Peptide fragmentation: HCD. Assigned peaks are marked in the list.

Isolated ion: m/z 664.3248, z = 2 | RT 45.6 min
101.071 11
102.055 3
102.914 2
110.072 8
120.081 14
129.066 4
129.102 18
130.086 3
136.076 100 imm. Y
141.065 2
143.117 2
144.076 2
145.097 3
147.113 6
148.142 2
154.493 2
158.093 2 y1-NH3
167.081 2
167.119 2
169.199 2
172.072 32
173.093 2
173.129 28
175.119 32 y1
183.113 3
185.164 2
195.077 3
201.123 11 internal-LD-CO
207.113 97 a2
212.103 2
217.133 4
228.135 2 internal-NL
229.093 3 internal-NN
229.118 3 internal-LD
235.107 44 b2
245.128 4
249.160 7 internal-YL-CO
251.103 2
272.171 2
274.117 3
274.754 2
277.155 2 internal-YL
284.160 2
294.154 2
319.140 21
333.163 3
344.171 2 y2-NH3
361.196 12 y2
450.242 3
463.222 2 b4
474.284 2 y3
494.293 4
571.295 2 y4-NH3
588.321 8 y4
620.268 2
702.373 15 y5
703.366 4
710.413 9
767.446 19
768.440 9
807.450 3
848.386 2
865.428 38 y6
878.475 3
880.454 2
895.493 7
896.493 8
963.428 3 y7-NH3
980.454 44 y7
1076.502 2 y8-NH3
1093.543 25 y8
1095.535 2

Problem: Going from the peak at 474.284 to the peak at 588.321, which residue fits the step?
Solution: The separation is 114.037, consistent with asparagine (N) at residue mass 114.043.

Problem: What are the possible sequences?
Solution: AYLDYNNLWR
Confidence: 99%

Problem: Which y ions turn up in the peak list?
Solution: y1, y2, y3, y4, y5, y6, y7 and y8.

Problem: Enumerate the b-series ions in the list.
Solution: b2 and b4.